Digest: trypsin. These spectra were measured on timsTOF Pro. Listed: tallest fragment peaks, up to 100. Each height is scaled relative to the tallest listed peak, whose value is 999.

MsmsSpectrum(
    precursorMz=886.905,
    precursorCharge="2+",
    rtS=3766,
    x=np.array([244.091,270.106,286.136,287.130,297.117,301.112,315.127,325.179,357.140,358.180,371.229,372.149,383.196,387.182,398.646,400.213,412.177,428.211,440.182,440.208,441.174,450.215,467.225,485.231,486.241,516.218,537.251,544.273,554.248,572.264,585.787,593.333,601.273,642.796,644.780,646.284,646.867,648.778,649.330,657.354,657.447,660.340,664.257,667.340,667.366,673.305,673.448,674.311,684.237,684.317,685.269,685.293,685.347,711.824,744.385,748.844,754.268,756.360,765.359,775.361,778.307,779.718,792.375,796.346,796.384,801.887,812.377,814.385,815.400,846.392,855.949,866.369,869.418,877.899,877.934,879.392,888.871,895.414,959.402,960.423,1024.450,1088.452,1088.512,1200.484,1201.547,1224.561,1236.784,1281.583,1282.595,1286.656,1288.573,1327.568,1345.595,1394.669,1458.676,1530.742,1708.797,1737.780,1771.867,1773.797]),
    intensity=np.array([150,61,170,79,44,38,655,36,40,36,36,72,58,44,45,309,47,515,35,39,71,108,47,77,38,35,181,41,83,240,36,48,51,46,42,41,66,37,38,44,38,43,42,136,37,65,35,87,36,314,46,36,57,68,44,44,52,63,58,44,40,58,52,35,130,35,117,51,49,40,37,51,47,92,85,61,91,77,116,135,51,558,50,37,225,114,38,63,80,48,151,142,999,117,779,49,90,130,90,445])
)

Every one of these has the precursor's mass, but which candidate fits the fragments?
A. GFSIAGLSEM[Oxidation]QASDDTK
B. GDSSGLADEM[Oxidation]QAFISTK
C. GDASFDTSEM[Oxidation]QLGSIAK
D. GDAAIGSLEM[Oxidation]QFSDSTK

D - GDAAIGSLEM[Oxidation]QFSDSTK. Matched b and y ion counts: 0 for A, 1 for B, 2 for C and 21 for D.

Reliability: very high
Ions assigned: b(3) at 244.091; b(4)-H2O at 297.117; b(4) at 315.127; internal-IGSL at 371.229; b(5) at 428.211; y(4) at 450.215; b(6)-H2O at 467.225; b(6) at 485.231; y(5) at 537.251; a(7) at 544.273; b(7)-H2O at 554.248; b(7) at 572.264; y(10)++ at 601.273; y(11)++ at 644.780; a(8) at 657.354; b(8)-H2O at 667.340; y(12)++ at 673.305; y(6) at 684.317; b(8) at 685.347; y(14)-H2O++ at 756.360; y(14)++ at 765.359; y(15)-NH3++ at 792.375; b(9)-H2O at 796.384; y(7) at 812.377; b(9) at 814.385; p-H2O++ at 877.899; y(8)-CH4SO at 895.414; y(8) at 959.402; y(9)-CH4SO at 1024.450; y(9) at 1088.452; y(10) at 1201.547; y(11)-CH4SO at 1224.561; y(12)-CH4SO at 1281.583; y(12)-CH4SO 13C at 1282.595; y(11) at 1288.573; y(12)-H2O at 1327.568; y(12) at 1345.595; y(13)-CH4SO at 1394.669; y(13) at 1458.676